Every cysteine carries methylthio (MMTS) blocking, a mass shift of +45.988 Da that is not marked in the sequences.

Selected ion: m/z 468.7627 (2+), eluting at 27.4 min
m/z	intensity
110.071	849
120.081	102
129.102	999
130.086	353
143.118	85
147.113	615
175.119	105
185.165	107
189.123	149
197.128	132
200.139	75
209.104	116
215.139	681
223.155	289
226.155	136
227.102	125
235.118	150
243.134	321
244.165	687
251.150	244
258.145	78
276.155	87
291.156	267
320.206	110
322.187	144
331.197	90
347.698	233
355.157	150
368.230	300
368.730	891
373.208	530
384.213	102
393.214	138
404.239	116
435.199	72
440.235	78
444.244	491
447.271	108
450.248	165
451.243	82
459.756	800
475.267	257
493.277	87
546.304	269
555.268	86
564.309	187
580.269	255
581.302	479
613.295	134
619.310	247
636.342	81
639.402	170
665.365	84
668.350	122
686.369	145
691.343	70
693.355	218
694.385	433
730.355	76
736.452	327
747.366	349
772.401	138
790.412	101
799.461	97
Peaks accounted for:
| m/z | ion |
|---|---|
| 147.11 | y1 +K |
| 244.17 | y2 +P |
| 686.37 | y6 |
| 799.46 | y7 +I |
| 251.15 | b2 +HI |
| 580.27 | b5 +EEA |
| 693.36 | b6 +L |
| 790.41 | b7 +P |
| 129.10 | y1-H2O |
| 130.09 | y1-NH3 |
| 226.16 | y2-H2O |
| 668.35 | y6-H2O |
| 772.40 | b7-H2O |
| 223.16 | a2 |
| 665.37 | a6 |
| 459.76 | p-H2O++ |
| 110.07 | imm. H |
Rank 1: HIEEALPK - high
PTMs: none; Molecular formula: C42H69N11O13; Calculated monoisotopic mass: 935.5076 Da; Mass error: +3.4 ppm; Bond coverage: 5 of 7; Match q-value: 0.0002; Protein's organism: Rattus norvegicus; Neutral mass: 935.511 Da

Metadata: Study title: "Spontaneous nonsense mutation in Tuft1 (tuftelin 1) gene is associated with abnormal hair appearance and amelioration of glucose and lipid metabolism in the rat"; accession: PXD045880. organism=Rattus norvegicus. Proteins were digested with trypsin. Mass spectrometer: Orbitrap Exploris 480. Fragmentation method: HCD.